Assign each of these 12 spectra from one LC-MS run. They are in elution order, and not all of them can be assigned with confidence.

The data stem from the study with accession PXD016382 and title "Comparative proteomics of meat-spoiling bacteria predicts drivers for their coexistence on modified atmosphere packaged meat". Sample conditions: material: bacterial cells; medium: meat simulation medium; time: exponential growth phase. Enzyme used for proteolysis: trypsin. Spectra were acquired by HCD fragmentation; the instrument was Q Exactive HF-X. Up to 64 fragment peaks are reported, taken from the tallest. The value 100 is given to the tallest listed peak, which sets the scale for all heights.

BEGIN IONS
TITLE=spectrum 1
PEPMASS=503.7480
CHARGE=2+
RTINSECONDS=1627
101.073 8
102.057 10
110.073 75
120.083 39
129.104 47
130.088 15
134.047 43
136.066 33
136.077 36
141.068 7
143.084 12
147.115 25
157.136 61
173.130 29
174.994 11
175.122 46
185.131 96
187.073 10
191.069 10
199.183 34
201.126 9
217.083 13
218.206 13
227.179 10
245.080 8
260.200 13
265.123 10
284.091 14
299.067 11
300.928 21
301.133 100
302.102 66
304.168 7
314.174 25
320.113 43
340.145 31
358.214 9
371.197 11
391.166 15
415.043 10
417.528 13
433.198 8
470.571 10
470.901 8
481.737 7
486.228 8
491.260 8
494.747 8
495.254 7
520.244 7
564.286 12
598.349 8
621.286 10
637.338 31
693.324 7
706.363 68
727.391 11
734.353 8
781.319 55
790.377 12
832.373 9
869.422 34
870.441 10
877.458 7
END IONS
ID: HYS[Dehydrated]VYAER
Match probability: 90%
Calculated mass: 1005.4668 Da; Intensity explained: 29%
Interpreted peaks:
b2	301.133
immonium H	110.073
y6	706.363
y1	175.122
immonium Y	136.077
y7	869.422
y5	637.338
immonium E	102.057
b7	832.373
prec-18^2	494.747
y2	304.168

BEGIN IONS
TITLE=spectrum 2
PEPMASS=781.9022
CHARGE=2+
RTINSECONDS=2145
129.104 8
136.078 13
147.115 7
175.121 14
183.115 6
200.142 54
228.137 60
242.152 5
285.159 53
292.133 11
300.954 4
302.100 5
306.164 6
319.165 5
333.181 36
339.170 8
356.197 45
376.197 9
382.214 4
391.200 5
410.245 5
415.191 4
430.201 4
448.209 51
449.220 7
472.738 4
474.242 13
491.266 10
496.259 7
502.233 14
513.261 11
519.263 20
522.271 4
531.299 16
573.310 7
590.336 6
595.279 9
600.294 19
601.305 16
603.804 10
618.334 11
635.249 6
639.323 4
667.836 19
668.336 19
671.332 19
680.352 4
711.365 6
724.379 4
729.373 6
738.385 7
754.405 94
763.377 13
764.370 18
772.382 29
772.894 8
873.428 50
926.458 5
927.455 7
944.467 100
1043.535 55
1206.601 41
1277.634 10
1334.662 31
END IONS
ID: NLGAYVATTASHSNR selected as M+1
Match probability: 99%
Calculated mass: 1560.7645 Da; Intensity explained: 69%; From protein: Bifunctional protein: zinc-containing alcohol dehydrogenase quinone oxidoreductase ( NADPH:quinone reductase) Similar to arginate lyase (C122C_1663, A0ABP2BDY8); Protein's organism: Leuconostoc gasicomitatum
Interpreted peaks:
y9	944.467
b2	228.137
y10	1043.535
a2	200.142
b3	285.159
y8	873.428
b4	356.197
y11	1206.601
y13	1334.662
y7	772.382
b5	519.263
y6	671.332
y5	600.294
y13^2+i	668.336
y13^2	667.836
b6-17	601.305
y1	175.121
b5-17	502.233
immonium Y	136.078
internal-GAY	292.133
b6	618.334
y4	513.261
y11^2	603.804
y12	1277.634
a5	491.266
y3	376.197
b4-17	339.170
y9-18+i	927.455
a6	590.336
internal-GAYV	391.200
y9-18	926.458
internal-LGA	242.152
y14^2	724.379
y10^2	522.271
y9^2	472.738
y12^2	639.323

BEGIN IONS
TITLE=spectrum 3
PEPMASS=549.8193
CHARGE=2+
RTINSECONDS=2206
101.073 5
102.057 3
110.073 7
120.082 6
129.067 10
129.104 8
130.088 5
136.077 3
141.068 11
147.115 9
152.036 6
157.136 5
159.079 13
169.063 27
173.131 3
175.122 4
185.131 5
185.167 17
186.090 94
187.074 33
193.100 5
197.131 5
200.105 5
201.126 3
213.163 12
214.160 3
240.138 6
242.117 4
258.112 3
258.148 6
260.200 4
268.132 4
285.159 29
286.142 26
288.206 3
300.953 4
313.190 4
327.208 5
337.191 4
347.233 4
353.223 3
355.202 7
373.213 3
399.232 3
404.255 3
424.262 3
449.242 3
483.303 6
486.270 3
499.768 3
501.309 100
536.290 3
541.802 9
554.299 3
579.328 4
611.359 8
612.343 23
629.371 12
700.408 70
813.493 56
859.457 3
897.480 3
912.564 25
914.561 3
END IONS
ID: GQ[Deamidated]VLAQPGSIK
Match probability: 70%
Not ruled out: GQVLAQPGSIK selected as M+1 (25%)
Interpreted peaks, taking the likeliest candidate:
y5	501.309
y7	700.408
y8	813.493
b2	187.074
b2-18	169.063
b3	286.142
y9	912.564
y6-17	612.343
internal-VL-28	185.167
a2	159.079
y6	629.371
internal-VL	213.163
y1	147.115
y6-18	611.359
y1-18	129.104
internal-PGSI	355.202
a3	258.148
y5-18	483.303
internal-AQ	200.105
internal-LA	185.131
immonium Q	101.073
y1-17	130.088
internal-LA-28	157.136
internal-LAQ	313.190
internal-PGS	242.117
b3-18	268.132
y3	347.233
y2	260.200
y4	404.255
b4	399.232
internal-SI-28	173.131
internal-SI	201.126

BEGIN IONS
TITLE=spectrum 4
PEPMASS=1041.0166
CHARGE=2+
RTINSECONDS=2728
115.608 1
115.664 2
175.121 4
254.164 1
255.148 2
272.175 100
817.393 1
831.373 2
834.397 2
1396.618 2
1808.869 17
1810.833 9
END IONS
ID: LIADVYTSDREPFEGDPR selected as M+1
Match probability: 60%
Interpreted peaks:
y2	272.175
b16	1808.869
y1	175.121
y2-17	255.148
y14^2	834.397
y2-18	254.164
y7	817.393

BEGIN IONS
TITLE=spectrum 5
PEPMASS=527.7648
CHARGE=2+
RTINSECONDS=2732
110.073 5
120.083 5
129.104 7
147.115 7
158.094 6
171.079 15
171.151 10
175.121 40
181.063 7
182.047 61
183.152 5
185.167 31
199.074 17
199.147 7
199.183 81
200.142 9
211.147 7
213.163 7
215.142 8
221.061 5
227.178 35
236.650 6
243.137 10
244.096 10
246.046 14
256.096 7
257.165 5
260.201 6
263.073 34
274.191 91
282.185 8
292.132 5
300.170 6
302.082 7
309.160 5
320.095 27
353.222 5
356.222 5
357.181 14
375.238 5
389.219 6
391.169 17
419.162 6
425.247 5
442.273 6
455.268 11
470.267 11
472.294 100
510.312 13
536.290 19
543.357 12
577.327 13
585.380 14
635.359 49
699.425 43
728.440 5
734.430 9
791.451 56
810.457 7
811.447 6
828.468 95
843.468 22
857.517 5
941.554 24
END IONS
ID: DM[Oxidation]GVVFDVR selected as M+1
Match probability: 99%
Calculated mass: 1052.4961 Da; Intensity explained: 34%; From protein: PTS system mannose-specific EIIAB component (C122C_1463, A0ABP2B7J4); Protein's organism: Leuconostoc gasicomitatum
Interpreted peaks:
y2	274.191
y7	791.451
y5	635.359
y1	175.121
b2	263.073
b3	320.095
y4	536.290
a4	391.169
b2-64	199.074
y6	734.430
b3-64	256.096
b3-18	302.082
y3	389.219
b4	419.162
y1-17	158.094
immonium F	120.083
y2-17	257.165

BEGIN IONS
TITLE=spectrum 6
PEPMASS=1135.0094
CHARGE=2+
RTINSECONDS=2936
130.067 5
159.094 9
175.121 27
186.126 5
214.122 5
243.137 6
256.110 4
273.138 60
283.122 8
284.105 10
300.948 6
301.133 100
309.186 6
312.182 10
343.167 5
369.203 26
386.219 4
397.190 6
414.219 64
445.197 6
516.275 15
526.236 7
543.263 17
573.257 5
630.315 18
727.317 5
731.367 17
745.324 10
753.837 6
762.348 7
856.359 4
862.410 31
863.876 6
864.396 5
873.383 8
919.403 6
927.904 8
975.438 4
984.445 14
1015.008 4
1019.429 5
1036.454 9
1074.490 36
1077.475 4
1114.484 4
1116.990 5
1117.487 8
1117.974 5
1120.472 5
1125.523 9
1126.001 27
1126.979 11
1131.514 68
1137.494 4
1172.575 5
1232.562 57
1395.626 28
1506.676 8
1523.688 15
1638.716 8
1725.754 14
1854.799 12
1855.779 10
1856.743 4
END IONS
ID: NWIESDQYTGPDMTNFGHR selected as M+1
Match probability: 99%
Calculated mass: 2266.9702 Da; Intensity explained: 86%
Interpreted peaks:
b2	301.133
y10	1131.514
b3	414.219
a2	273.138
y11	1232.562
y9	1074.490
y7	862.410
y12	1395.626
y1	175.121
prec-17^2	1126.001
y3	369.203
y5	630.315
b4	543.263
y6	731.367
y4	516.275
y13	1523.688
y15	1725.754
y17^2	984.445
y16	1854.799
b6	745.324
y2	312.182
b2-17	284.105
b8	1036.454
immonium W	159.094
b2-18	283.122
y14	1638.716
y16^2	927.904
b7	873.383
b4-17	526.236
y13^2	762.348
b3-17	397.190
internal-IE	243.137
internal-IESD	445.197
y13-17^2	753.837
b8-17	1019.429
b9-17	1120.472
b6-18	727.317
b7-17	856.359
b9	1137.494
a3	386.219
y10-17	1114.484
y18^2	1077.475
y17-18^2	975.438

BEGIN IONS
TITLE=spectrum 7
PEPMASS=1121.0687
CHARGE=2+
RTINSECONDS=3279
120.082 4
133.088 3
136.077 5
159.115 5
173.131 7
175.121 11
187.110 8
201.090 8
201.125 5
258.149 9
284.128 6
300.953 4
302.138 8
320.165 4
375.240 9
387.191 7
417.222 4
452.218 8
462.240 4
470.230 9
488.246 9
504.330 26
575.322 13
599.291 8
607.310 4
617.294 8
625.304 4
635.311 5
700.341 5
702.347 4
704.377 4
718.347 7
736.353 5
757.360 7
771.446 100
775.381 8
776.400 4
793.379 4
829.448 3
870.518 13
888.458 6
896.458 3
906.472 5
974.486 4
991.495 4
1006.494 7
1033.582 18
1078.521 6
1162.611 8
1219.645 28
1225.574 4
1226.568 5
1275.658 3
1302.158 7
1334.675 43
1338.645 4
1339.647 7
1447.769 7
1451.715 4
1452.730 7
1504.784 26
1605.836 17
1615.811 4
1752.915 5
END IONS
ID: YGVAAYYIIM[Oxidation]SSEASSNLQR selected as M+2
Match probability: 85%
Calculated mass: 2238.0627 Da; Intensity explained: 12%
Interpreted peaks:
y1	175.121
y13+i	1452.730
y12+i	1339.647
y10	1078.521
y11+i	1226.568
immonium Y	136.077
y11	1225.574
y6	704.377
y12	1338.645
y9	991.495
b6	625.304
b5	462.240
y13	1451.715
b3	320.165

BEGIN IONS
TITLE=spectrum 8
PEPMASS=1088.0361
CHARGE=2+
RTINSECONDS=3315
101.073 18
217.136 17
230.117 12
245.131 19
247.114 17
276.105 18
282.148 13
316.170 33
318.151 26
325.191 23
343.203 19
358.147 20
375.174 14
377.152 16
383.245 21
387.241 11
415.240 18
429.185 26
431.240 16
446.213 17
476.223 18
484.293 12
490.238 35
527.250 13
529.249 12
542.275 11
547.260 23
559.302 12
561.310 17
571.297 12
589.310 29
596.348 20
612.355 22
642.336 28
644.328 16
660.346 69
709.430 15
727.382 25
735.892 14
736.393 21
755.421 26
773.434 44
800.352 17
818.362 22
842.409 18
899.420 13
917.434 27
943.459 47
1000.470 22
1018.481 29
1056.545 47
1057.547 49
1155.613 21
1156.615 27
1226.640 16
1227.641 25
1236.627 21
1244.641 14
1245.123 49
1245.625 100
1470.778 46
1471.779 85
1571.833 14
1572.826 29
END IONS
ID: no peptide assigned

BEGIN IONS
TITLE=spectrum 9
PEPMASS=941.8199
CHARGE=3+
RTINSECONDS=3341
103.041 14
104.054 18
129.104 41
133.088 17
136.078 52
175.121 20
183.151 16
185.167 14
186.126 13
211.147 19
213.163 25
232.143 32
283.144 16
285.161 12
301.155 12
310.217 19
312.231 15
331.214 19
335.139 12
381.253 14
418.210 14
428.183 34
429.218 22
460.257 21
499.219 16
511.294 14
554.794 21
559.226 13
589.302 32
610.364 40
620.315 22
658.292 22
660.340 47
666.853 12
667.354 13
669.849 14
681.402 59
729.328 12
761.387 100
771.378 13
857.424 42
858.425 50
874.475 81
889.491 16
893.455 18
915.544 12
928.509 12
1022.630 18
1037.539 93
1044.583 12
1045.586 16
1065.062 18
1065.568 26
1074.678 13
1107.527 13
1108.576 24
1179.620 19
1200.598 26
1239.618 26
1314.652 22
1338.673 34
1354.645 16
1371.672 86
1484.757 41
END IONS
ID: DGKPIVAPSQDMVIGNYYLTAEEVGR selected as M+1
Match probability: 99%
Calculated mass: 2821.3956 Da; Intensity explained: 71%
Interpreted peaks:
y7	761.387
y9	1037.539
y12	1371.672
y8	874.475
b7	681.402
immonium Y	136.078
y6	660.340
y13	1484.757
b6	610.364
internal-PSQD	428.183
y5	589.302
y2	232.143
y10	1200.598
b12	1239.618
internal-IV	213.163
b11	1108.576
y11	1314.652
internal-PSQDMV	658.292
b12^2	620.315
b11^2	554.794
y4	460.257
y1	175.121
internal-PI	211.147
internal-PIV	310.217
y3	331.214
immonium M	104.054
b17^2	893.455
y12-17	1354.645
b3-18	283.144
internal-PI-28	183.151
b13^2	669.849
internal-IV-28	185.167
b5	511.294
internal-PIVA	381.253
internal-GK	186.126
internal-PSQDM	559.226
b3	301.155
internal-GNY	335.139
internal-IGN	285.161

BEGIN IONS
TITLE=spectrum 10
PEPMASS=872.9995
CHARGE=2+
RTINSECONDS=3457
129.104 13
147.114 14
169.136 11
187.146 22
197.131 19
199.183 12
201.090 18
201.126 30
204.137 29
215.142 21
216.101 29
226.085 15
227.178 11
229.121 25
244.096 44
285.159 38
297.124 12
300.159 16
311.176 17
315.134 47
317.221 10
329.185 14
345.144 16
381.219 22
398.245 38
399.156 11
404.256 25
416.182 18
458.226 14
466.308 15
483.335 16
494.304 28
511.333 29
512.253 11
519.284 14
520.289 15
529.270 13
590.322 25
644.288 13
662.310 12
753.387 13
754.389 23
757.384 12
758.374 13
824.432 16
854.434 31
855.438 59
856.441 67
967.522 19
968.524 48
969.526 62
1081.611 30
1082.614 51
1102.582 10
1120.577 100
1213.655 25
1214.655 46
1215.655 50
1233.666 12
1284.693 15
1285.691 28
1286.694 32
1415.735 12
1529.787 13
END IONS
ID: LLNGLIPQAYAGDITGK selected as M+1
Match probability: 95%
Calculated mass: 1742.9567 Da; Intensity explained: 31%
Interpreted peaks:
y11	1120.577
y12-18	1215.655
internal-AGD	244.096
internal-LNG	285.159
b4	398.245
y2	204.137
b5	511.333
b5-17	494.304
y6	590.322
b4-17	381.219
a5	483.335
y8	824.432
y1	147.114
y1-18	129.104
y12	1233.666
a2	199.183
b2	227.178

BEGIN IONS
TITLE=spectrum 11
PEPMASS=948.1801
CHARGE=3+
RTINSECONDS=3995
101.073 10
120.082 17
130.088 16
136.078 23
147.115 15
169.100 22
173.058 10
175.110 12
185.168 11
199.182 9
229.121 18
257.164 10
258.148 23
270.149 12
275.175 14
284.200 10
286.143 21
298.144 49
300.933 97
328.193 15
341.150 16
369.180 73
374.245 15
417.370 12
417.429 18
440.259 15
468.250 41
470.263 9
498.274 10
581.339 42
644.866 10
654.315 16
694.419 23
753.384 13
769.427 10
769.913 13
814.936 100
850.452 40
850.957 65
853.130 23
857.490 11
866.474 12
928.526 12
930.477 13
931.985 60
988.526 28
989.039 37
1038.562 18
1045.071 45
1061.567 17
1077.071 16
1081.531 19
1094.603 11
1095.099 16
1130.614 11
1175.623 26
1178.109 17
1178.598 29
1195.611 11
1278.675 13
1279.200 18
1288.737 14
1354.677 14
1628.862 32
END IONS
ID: DGLPAEAVLLYAPQDIHLQEFFVQK selected as M+1
Match probability: 99%
Calculated mass: 2840.4749 Da; Intensity explained: 61%
Interpreted peaks:
y13^2	814.936
internal-PAEA	369.180
y14^2+i	850.957
y15^2	931.985
internal-PAE	298.144
y17^2	1045.071
internal-PAEAVL	581.339
internal-PAEAV	468.250
y14^2	850.452
y13	1628.862
y16^2	988.526
y9	1175.623
a3	258.148
immonium Y	136.078
b3	286.143
y8	1038.562
immonium F	120.082
y18^2+i	1095.099
y1-17	130.088
internal-PQD	341.150
b7	654.315
y3	374.245
y1	147.115
y2	275.175
b8	753.384
b9	866.474
y18^2	1094.603
immonium Q	101.073
y2-18	257.164
y10^2	644.866
internal-AVL	284.200
b2	173.058

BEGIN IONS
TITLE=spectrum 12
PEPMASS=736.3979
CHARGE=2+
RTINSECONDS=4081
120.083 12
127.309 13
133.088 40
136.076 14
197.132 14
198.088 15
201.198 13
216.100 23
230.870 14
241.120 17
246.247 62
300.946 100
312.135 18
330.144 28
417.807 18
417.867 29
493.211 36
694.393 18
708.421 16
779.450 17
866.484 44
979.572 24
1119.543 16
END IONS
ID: [Carbamyl]-ATNYLSAGMIFLK
Match probability: 90%
Calculated mass: 1470.7541 Da; Intensity explained: 41%
Interpreted peaks:
y8	866.484
b4	493.211
b3	330.144
y9	979.572
b2	216.100
b3-18	312.135
y7	779.450
y6	708.421
b2-18	198.088
immonium Y	136.076
immonium F	120.083